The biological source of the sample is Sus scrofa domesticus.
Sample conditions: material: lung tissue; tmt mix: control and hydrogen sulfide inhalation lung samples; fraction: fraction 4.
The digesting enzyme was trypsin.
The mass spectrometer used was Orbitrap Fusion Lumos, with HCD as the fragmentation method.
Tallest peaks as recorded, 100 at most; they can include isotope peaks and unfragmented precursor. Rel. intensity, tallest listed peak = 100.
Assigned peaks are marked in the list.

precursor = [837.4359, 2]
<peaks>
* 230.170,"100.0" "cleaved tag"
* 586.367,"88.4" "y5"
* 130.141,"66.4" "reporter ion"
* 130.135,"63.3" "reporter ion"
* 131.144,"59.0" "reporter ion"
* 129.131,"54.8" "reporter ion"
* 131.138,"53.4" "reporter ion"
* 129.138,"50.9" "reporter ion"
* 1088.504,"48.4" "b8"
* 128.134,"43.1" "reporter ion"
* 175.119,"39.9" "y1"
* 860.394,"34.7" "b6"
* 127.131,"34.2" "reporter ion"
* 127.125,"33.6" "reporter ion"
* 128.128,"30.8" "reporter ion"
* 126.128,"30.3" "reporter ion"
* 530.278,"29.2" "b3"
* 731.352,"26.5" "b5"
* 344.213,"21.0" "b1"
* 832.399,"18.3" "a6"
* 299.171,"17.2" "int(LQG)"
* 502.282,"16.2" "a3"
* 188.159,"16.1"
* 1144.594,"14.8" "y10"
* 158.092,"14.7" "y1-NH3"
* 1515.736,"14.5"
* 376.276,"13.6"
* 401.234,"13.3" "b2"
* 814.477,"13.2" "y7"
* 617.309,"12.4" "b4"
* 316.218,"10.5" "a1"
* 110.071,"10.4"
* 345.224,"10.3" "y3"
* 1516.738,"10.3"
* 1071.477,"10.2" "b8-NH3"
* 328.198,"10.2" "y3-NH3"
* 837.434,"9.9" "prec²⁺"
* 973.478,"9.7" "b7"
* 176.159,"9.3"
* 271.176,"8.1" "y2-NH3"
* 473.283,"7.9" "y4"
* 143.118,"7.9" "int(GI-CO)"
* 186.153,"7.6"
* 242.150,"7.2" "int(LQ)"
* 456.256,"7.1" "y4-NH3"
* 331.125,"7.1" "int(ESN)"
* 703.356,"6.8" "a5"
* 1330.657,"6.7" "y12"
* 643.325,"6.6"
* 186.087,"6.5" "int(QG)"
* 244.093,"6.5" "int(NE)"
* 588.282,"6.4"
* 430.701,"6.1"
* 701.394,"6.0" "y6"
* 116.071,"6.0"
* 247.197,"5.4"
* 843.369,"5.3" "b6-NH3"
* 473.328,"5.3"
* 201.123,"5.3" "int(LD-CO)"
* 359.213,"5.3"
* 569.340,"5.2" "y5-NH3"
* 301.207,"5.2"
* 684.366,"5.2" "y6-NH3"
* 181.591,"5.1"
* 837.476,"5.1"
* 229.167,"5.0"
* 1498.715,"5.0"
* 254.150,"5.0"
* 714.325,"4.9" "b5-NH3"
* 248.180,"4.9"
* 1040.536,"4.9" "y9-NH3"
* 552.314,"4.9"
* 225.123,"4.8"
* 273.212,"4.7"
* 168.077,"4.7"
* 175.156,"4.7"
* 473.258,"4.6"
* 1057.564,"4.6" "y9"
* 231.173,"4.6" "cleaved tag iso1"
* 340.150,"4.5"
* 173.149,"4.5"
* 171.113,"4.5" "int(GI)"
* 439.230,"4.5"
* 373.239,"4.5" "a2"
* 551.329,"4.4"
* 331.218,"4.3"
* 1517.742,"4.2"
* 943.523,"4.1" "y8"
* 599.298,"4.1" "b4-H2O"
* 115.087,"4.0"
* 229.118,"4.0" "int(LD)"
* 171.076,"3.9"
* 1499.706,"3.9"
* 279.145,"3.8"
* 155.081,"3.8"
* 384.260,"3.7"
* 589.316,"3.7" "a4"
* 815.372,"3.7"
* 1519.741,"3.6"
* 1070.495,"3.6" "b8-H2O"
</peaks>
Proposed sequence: [TMT6plex]-NGESNELDLQGIR
Match probability: 0.99
Modifications: a TMT 6/10/11-plex tag on the N-terminus; Elemental formula: C66[13C]4H117N20[15N]O26; Share of listed intensity explained: 84%; Backbone bonds with an ion: 11 of 12; From protein: Canopy FGF signaling regulator 2 (CNPY2, A0A8D1D8B1); Protein positions: 136-148; Protein's organism: Sus scrofa; Precursor neutral mass: 1672.857 Da; Order taken from the database: G11-I12